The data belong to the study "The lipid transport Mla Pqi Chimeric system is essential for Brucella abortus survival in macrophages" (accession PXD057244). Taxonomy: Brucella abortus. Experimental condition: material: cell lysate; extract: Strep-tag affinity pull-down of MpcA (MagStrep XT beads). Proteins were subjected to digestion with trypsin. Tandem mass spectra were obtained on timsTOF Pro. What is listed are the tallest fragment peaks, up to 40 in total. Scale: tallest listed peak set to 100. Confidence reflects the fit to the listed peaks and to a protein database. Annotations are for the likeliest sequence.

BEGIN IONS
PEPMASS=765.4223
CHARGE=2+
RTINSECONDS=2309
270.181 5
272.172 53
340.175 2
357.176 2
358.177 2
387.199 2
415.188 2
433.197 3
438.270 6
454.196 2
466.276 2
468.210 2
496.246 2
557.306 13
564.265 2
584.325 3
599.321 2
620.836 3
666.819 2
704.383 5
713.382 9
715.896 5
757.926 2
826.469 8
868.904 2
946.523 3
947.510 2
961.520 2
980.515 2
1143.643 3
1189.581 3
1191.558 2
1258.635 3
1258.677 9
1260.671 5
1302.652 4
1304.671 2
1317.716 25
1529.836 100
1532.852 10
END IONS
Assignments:
y2: 272.172
y3: 387.199
y5: 557.306
y6: 704.383
y10: 1189.581
y11: 1302.652
y12++: 715.896
b6: 713.382
b7: 826.469
b10: 1143.643
b11: 1258.677
b4-NH3: 438.270
b11-H2O++: 620.836
precursor: 1529.836
int. LNE: 357.176
Likeliest peptide: VKLNEEIFGLDPR
Probability correct: 0.99
PTMs: none; Cleavages seen: 8 of 12; Protein's organism: Brucella abortus; Precursor neutral mass: 1528.830 Da; Residues the ladder does not order: N4-E6, G9-L10, P12-R13